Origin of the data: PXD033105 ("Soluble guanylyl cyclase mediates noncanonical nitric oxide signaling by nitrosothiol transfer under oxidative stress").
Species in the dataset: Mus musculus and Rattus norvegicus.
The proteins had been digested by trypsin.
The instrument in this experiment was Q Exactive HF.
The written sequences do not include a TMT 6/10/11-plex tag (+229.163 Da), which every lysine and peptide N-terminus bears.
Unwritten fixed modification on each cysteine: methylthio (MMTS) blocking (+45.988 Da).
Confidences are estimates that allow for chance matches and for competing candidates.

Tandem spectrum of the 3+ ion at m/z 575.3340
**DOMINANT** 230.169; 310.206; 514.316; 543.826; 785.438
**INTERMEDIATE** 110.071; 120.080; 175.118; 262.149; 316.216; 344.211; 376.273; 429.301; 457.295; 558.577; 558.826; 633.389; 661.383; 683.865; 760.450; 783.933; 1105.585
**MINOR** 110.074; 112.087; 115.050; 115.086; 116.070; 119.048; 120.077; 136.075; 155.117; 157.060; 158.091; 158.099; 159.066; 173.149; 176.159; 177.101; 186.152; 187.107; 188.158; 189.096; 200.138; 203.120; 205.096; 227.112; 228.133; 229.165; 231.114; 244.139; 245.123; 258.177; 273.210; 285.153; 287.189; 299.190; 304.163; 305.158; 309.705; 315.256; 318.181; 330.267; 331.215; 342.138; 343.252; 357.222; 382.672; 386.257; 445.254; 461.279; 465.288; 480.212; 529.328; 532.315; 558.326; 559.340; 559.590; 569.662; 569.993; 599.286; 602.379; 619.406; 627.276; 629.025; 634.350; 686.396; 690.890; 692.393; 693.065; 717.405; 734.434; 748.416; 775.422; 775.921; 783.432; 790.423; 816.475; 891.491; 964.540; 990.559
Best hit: NIGFVMVDSRK (99%)
PTMs: only the fixed ones
Molecular formula: C71[13C]8H132N18[15N]2O20S
Theoretical neutral mass: 1722.9857 Da
Mass error: -3.2 ppm
Bond coverage: 9 of 10
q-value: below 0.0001
Measured neutral mass: 1722.980 Da
Assigned peaks: immonium R-NH3 112.087, immonium F 120.080, internal GF-CO 177.101, internal VM-CO 203.120, internal GF 205.096, intact tag 230.169, internal VM 231.114, internal SR 244.139, y2-NH3^2 258.177, internal GFV 304.163, y3^2 310.206, a1 316.216, internal IGF 318.181, b1 344.211, y1 376.273, a2 429.301, b2 457.295, b3 514.316, parent-NH3^3 569.662, parent-NH3^3 iso1 569.993, y3-NH3 602.379, y3 619.406, a4 633.389, y9^2 634.350, b4 661.383, y10^2 690.890, y4-NH3 717.405, y4 734.434, b5 760.450, y5-NH3 816.475, b6 891.491, y6 964.540, b7 990.559, b8 1105.585